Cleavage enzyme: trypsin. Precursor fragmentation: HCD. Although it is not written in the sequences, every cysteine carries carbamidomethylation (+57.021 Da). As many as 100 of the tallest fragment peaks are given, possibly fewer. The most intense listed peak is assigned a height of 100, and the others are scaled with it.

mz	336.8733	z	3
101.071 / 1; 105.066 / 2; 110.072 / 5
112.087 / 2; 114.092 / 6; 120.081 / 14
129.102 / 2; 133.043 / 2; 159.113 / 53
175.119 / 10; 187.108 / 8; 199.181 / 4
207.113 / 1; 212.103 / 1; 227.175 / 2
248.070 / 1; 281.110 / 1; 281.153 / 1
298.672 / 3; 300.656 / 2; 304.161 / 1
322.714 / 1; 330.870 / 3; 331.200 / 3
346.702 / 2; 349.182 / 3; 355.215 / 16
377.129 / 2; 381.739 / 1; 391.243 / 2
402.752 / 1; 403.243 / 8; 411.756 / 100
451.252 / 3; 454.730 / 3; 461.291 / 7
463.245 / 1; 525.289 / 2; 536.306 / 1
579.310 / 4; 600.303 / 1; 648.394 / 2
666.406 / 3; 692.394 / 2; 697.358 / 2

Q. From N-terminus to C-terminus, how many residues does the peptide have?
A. 8 amino acid residues.

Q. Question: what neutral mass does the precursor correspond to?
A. 1007.598 Da [(m/z − 1.00728) × 3].

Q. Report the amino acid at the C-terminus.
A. Arginine [R].

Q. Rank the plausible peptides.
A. SVLLQHRR
Posterior probability: 99%

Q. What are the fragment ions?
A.
101.071,Q immonium
110.072,H immonium
112.087,R-NH3 immonium
159.113,a2+
175.119,y1+
187.108,b2+
199.181,internal LL-CO
227.175,internal LL
298.672,y4++
330.870,precursor-H2O+++
331.200,precursor-NH3+++
346.702,y5-NH3++
355.215,y5++
403.243,y6-NH3++
411.756,y6++
451.252,y3-NH3+
461.291,y7++
579.310,y4-NH3+
692.394,y5-NH3+

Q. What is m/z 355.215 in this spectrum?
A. m/z 355.215 is assigned as y5++, that is, the last 5 residues (LQHRR), charge 2+.

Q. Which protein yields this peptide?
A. Myeloid zinc finger 1 (MZF1, P28698), residues 526 to 533.

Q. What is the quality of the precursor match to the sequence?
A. The error is -0.8 ppm relative to the theoretical m/z of 336.8736.